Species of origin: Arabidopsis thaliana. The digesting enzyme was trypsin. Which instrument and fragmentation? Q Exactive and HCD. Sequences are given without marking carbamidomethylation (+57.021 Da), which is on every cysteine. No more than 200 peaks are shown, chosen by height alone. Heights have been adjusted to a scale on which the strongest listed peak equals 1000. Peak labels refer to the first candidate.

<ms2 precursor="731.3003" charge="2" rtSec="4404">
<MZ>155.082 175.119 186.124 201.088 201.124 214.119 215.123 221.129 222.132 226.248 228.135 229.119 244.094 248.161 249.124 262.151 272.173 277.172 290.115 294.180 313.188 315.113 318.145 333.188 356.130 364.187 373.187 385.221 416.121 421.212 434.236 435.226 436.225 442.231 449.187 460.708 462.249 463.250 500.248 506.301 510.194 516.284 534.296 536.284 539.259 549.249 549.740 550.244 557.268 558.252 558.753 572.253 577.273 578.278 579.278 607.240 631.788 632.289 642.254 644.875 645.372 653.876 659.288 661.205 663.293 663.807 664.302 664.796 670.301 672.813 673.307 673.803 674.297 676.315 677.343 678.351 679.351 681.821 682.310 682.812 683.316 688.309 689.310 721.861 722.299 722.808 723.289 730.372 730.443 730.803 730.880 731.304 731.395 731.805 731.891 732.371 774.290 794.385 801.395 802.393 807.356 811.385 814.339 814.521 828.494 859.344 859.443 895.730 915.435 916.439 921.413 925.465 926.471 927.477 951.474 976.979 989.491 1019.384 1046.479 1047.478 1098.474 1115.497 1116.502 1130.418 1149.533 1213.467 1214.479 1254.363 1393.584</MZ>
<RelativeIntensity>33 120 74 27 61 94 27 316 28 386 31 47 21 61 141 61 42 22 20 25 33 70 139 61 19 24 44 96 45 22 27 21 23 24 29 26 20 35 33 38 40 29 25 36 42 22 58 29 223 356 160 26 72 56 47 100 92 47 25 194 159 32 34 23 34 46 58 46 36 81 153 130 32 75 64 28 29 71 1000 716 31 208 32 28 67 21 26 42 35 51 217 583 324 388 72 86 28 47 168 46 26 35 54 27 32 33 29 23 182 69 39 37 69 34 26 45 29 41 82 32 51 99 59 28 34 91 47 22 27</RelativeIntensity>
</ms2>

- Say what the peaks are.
  248.161 -> y2 +TK | 385.221 -> y3 +H | 500.248 -> y4 +D | 557.268 -> y5 +G | 688.309 -> y6 +M | 801.395 -> y7 +L | 915.435 -> y8 +N | 1046.479 -> y9 +M | 1213.467 -> y10 +S[+79.9663] | 607.240 -> y10++ | 249.124 -> b2 +TF | 416.121 -> b3 +S[+79.9663] | 661.205 -> b5 +MN | 774.290 -> b6 +L | 539.259 -> y5-H2O | 670.301 -> y6-H2O | 1115.497 -> y10-H3PO4 | 558.252 -> y10-H3PO4++ | 631.788 -> y11-H3PO4++ | 318.145 -> b3-H3PO4 | 449.187 -> b4-H3PO4 | 676.315 -> b6-H3PO4 | 807.356 -> b7-H3PO4 | 221.129 -> a2 | 682.310 -> p-H3PO4++ | 722.299 -> p-H2O++ | 731.304 -> p++ | 228.135 -> internal NL | 222.132 -> a2 isotope | 558.753 -> y10-H3PO4++ isotope | 632.289 -> y11-H3PO4++ isotope | 682.812 -> p-H3PO4++ isotope | 683.316 -> p-H3PO4++ 2nd isotope | 689.310 -> y6 isotope | 731.805 -> p++ isotope | 802.393 -> y7 isotope | 916.439 -> y8 isotope | 1047.478 -> y9 isotope | 1116.502 -> y10-H3PO4 isotope | 1214.479 -> y10 isotope

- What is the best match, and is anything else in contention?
  TFS[+79.9663]MNLMGDHTK 99%